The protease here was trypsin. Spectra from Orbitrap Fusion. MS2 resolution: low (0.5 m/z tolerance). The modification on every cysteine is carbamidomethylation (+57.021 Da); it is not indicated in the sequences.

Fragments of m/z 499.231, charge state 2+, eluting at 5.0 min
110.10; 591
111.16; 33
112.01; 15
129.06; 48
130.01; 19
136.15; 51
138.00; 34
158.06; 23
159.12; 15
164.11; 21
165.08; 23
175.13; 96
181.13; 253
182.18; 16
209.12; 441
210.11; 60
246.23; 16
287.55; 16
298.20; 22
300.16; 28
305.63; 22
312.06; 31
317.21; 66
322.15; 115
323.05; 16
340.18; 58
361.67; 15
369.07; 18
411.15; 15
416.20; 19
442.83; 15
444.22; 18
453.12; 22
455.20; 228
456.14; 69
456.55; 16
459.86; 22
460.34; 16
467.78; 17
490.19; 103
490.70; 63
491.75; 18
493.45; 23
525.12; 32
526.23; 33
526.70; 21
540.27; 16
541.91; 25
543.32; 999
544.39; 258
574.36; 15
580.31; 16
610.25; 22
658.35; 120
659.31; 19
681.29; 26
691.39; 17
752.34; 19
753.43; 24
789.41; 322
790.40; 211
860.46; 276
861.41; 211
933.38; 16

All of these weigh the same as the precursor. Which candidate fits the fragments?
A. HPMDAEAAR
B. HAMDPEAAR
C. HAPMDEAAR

B, namely HAMDPEAAR. A count of matched b and y ions gives 6 for A, 12 for B and 8 for C.

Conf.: 99%
Peak assignments:
158.06,y1-17
175.13,y1
181.13,a2
209.12,b2
246.23,y2
300.16,y3-17
317.21,y3
322.15,b3-18
340.18,b3
455.20,b4
456.14,b4 isotope
490.19,precursor-18^2+
526.23,y5-17
543.32,y5
544.39,y5 isotope
658.35,y6
659.31,y6 isotope
681.29,b6
752.34,b7
789.41,y7
790.40,y7 isotope
860.46,y8